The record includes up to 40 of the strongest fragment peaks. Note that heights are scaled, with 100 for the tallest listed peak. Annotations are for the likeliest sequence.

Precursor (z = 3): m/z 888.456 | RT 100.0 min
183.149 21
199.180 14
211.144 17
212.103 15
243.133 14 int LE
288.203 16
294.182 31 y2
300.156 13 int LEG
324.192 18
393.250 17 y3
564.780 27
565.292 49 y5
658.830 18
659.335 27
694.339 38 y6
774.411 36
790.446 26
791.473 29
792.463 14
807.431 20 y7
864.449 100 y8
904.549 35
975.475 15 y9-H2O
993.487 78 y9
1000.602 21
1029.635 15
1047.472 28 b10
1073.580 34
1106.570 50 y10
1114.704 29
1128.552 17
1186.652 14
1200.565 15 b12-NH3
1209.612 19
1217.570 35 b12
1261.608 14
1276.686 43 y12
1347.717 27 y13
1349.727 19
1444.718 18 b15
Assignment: ITFENVNGDGIGVAGLLEGIEGDVFK
Match confidence: high
Close rivals: none found
PTMs: none
Explained intensity: 54%
Bonds covered: 13 of 25
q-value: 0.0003
Residues the ladder does not order: I1-G10, I11-G12, G22-D23, F25-K26

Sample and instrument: Sample conditions: organism: Arabidopsis thaliana; strain: Columbia; material: leaf apoplastic fluid; genotype: wild type; extract: Lys-C/trypsin digest. The enzyme used for digestion was trypsin. Fragmentation: HCD; instrument: Q Exactive.